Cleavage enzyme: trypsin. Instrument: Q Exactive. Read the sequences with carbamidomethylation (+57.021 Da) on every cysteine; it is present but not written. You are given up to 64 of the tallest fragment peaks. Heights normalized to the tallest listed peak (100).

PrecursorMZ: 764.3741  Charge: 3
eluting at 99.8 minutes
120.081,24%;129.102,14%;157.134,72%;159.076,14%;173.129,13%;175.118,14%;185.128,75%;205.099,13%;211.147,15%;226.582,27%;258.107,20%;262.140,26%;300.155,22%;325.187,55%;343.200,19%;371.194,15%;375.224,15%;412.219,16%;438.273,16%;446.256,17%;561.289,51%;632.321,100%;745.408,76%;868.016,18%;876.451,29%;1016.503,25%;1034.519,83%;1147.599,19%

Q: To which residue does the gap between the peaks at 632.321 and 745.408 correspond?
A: The step is 113.087; leucine or isoleucine (L/I) has residue mass 113.084 and matches it.

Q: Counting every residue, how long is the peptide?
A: The peptide is 23 residues long.

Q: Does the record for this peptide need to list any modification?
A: No, nothing to report.

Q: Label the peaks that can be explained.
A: y2 at 262.140; y3 at 375.224; y4 at 446.256; y5 at 561.289; y6 at 632.321; y7 at 745.408; y8 at 876.451; y10 at 1034.519; y11 at 1147.599; b2 at 185.128; b4 at 343.200; y1-H2O at 129.102; y10-H2O at 1016.503; b4-H2O at 325.187; b5-H2O at 438.273; a2 at 157.134; int. AS at 159.076; int. ADA at 258.107; int. EIG at 300.155; int. IADA at 371.194

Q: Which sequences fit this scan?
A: AIASISAGNDDEIGTMIADAIDK
Match probability: 0.99

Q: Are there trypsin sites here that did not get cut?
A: None were missed.